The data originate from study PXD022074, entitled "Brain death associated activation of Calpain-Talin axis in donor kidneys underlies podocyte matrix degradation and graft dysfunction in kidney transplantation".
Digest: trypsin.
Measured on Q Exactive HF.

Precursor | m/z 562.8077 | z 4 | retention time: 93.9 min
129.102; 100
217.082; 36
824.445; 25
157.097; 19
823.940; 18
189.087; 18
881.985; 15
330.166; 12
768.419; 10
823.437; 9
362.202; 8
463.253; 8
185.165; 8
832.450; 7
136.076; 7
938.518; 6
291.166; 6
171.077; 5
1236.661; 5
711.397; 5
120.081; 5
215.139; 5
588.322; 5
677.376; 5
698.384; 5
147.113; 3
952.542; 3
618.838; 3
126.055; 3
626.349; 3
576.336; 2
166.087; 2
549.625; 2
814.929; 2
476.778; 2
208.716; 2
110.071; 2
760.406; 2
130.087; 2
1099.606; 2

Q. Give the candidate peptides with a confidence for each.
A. GVSEIVQNGKHFKFTITAGSK (99%)

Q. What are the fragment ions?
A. {"110.071": "H immonium", "120.081": "F immonium", "129.102": "a2", "130.087": "y1-NH3", "147.113": "y1", "157.097": "b2", "189.087": "internal-SE-CO", "215.139": "internal-TI", "217.082": "internal-SE", "291.166": "y3", "330.166": "internal-SEI", "362.202": "y4", "463.253": "y5", "476.778": "y9++", "576.336": "y6", "588.322": "y16+++", "618.838": "y11++", "677.376": "y7", "711.397": "y13++", "768.419": "y14++", "823.437": "y15-H2O++", "823.940": "y15-NH3++", "824.445": "y8", "832.450": "y15++", "881.985": "y16++", "938.518": "y17++", "952.542": "y9", "1099.606": "y10", "1236.661": "y11"}